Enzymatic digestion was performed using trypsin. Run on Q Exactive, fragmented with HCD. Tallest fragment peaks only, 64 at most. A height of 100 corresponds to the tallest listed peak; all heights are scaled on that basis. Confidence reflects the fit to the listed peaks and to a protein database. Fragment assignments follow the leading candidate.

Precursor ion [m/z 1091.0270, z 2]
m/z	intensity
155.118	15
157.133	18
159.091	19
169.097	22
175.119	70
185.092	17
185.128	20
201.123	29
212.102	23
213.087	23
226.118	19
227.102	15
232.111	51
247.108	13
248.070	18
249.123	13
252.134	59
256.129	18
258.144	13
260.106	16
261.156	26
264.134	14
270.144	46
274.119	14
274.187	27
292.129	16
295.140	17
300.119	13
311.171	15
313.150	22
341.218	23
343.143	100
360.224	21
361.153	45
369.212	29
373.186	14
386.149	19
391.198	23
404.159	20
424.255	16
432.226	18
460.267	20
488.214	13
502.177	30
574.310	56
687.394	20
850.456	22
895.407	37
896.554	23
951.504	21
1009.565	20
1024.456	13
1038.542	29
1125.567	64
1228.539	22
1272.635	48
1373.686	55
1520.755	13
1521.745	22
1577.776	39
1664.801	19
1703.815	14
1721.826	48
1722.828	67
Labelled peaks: {"175.119": "y1 +R", "274.187": "y2 +V", "460.267": "y3 +W", "574.310": "y4 +N", "687.394": "y5 +I", "850.456": "y6 +Y", "951.504": "y7 +T", "1038.542": "y8 +S", "1125.567": "y9 +S", "1272.635": "y10 +F", "1373.686": "y11 +T", "1520.755": "y12 +F", "1577.776": "y13 +G", "1664.801": "y14 +S", "1721.826": "y15 +G", "201.123": "b2 +LS", "361.153": "b3 +C(cam)", "1703.815": "y15-H2O", "343.143": "b3-H2O", "232.111": "internal C(cam)V-CO", "248.070": "internal SC(cam)", "249.123": "internal FT", "260.106": "internal C(cam)V", "274.119": "internal SGF-H2O", "292.129": "internal SGF", "391.198": "internal YIN", "404.159": "internal SC(cam)VG", "159.091": "W immonium", "1521.745": "y12 iso1", "1722.828": "y15 iso1"}
Proposed sequence: LSC(cam)VGSGFTFSSTYINWVR
Probability: 99%
Alternatives: none
Formula: C99H145N25O29S
Theoretical neutral mass: 2180.0361 Da
Intensity explained: 58%
Bonds covered: 17 of 18
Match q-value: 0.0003
Observed mass: 2180.039 Da
Residues the ladder does not order: L1-S2